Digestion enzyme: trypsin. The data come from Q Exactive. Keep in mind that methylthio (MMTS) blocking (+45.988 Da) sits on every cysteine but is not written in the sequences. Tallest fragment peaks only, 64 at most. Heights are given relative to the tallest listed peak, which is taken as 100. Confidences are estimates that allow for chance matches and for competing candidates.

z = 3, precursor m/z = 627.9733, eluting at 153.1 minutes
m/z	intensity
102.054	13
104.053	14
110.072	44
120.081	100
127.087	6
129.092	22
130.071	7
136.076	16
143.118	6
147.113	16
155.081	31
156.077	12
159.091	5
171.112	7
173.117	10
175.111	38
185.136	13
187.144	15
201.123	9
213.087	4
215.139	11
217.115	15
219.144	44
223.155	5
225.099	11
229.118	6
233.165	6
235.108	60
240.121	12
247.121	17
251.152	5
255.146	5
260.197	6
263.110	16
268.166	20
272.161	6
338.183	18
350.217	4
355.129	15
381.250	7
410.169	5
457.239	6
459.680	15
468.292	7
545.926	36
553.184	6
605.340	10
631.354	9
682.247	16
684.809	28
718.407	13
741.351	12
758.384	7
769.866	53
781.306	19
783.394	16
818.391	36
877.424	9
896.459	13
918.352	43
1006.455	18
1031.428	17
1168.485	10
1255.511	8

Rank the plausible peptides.
VFPGIISHIHVENCDR, probability 99%

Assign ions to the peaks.
553.184 y4, 781.306 y6, 918.352 y7, 459.680 y7 2+, 1031.428 y8, 1168.485 y9, 1255.511 y10, 684.809 y11 2+, 741.351 y12 2+, 769.866 y13 2+, 818.391 y14 2+, 545.926 y14 3+, 268.166 internal PGI, 338.183 internal ISH, 350.217 internal IHV, 381.250 internal PGII, 605.340 internal PGIISH, 102.054 imm(E), 110.072 imm(H), 120.081 imm(F)